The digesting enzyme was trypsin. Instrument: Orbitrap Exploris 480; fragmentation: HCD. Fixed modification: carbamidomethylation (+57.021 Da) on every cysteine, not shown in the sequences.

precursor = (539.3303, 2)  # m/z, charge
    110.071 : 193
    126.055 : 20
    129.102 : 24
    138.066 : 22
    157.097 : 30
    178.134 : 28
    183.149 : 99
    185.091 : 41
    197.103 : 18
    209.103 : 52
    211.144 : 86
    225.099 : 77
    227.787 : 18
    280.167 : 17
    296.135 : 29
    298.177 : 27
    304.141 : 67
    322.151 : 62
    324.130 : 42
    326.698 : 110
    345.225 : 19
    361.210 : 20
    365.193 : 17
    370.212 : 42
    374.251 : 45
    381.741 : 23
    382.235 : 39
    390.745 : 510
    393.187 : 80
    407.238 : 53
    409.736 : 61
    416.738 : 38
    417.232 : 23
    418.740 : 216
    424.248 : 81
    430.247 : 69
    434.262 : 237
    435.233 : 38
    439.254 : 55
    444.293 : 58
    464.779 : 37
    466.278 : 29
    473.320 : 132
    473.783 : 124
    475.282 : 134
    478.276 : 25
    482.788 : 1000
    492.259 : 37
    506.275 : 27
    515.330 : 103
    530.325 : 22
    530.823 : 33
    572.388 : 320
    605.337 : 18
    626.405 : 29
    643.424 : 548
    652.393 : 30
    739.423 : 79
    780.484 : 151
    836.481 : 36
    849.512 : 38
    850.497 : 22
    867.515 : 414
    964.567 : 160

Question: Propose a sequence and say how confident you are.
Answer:
1. IPSHAVVARK, probability 0.99

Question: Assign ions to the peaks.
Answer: 110.071 immonium H | 129.102 y(1)-H2O+ | 157.097 PS-CO internal | 183.149 a(2)+ | 185.091 PS internal | 197.103 SH-CO internal | 209.103 HA internal | 211.144 b(2)+ | 225.099 SH internal | 280.167 b(3)-H2O+ | 296.135 SHA internal | 298.177 b(3)+ | 304.141 PSH-H2O internal | 322.151 PSH internal | 374.251 y(3)+ | 382.235 y(7)-NH3++ | 390.745 y(7)++ | 393.187 PSHA internal | 407.238 a(4)+ | 434.262 y(8)++ | 435.233 b(4)+ | 466.278 b(9)++ | 473.320 y(4)+ | 473.783 y(9)-H2O++ | 478.276 a(5)+ | 482.788 y(9)++ | 492.259 PSHAV internal | 506.275 b(5)+ | 530.325 precursor-H2O++ | 572.388 y(5)+ | 605.337 b(6)+ | 626.405 y(6)-NH3+ | 643.424 y(6)+ | 780.484 y(7)+ | 849.512 y(8)-H2O+ | 850.497 y(8)-NH3+ | 867.515 y(8)+ | 964.567 y(9)+

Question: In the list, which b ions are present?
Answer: b2, b3, b4, b5, b6 and b9.